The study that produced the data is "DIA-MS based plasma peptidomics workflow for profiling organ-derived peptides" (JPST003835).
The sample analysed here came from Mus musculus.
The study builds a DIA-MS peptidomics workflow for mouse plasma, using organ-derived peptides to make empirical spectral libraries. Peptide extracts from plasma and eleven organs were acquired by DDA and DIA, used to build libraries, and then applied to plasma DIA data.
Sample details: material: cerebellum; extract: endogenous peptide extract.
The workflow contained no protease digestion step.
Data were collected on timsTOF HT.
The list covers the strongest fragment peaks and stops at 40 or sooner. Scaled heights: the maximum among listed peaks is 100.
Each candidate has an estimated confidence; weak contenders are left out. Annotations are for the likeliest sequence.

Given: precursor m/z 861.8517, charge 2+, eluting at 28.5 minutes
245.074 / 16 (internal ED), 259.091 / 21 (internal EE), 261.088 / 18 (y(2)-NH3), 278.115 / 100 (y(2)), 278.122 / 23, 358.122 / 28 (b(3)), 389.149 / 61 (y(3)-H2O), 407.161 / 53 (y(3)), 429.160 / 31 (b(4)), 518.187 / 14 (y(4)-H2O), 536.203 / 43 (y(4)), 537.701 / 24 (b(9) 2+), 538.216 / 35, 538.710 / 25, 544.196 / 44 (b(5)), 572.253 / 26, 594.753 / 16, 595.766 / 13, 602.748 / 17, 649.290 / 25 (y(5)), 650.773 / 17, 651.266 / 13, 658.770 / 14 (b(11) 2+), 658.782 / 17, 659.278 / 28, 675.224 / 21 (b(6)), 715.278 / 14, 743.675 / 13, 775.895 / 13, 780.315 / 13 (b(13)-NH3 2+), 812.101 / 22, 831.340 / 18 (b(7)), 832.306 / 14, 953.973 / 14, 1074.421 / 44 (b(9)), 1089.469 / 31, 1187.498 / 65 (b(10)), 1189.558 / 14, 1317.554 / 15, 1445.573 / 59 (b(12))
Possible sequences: {"[+42.0106]-AEDADMRNELEEMQ": "99%"}
Molecular formula: C67H107N19O30S2 | Calculated monoisotopic mass: 1721.6873 Da | Precursor mass error: +0.9 ppm | Share of listed intensity explained: 65% | Bonds covered: 9 of 13 | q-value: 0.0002 | Protein's organism: Mus musculus | Order not fixed by the main ion series: A1-D3, N8-E9, M13-Q14